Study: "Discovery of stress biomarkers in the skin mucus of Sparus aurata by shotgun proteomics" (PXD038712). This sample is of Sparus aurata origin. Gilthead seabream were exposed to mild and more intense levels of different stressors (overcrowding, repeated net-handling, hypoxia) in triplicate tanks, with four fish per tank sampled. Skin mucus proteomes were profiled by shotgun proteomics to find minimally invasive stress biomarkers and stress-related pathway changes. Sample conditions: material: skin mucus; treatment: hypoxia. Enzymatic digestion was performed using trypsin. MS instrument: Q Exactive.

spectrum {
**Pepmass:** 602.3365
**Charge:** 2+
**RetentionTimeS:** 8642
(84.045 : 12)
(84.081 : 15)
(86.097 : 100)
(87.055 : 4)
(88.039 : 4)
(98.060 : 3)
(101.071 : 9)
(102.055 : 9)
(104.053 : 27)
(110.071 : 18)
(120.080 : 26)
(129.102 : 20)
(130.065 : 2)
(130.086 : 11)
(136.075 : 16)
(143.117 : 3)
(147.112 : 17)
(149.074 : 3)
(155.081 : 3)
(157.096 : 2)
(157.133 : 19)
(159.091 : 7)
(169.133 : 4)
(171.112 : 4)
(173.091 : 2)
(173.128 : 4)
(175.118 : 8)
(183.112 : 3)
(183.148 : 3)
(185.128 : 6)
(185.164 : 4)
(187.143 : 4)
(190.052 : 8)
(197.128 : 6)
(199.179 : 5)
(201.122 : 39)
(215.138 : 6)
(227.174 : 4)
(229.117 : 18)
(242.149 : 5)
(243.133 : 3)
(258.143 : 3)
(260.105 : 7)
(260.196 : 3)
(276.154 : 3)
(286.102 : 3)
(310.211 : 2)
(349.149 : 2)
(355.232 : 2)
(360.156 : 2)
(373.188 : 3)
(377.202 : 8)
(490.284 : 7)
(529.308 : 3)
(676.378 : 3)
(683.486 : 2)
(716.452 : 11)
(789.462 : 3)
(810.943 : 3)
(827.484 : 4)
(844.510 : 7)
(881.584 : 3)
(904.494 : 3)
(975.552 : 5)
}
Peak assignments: 84.05 imm E-H2O, 84.08 imm K-NH3, 86.10 imm L/I, 88.04 a1+, 101.07 imm Q, 102.06 imm E, 104.05 imm M, 129.10 y1-H2O+, 130.09 y1-NH3+, 147.11 y1+, 187.14 LT-CO internal, 197.13 LT-H2O internal, 199.18 LI-CO internal, 201.12 a2+, 215.14 LT internal, 227.17 LI internal, 229.12 b2+, 242.15 QL internal, 258.14 y2-H2O+, 260.11 MQ internal, 276.15 y2+, 355.23 QLI internal, 360.16 b3+, 373.19 LMQ internal, 377.20 y3+, 490.28 y4+, 716.45 y6+, 844.51 y7+, 975.55 y8+
Match: DLMQLILTEK
Match confidence: very strong
Elemental formula: C53H94N12O17S
Mass error: +0.3 ppm
Cleavages seen: 7 of 9
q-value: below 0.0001
Measured neutral mass: 1202.658 Da
Residues whose order the peaks leave open: D1-L2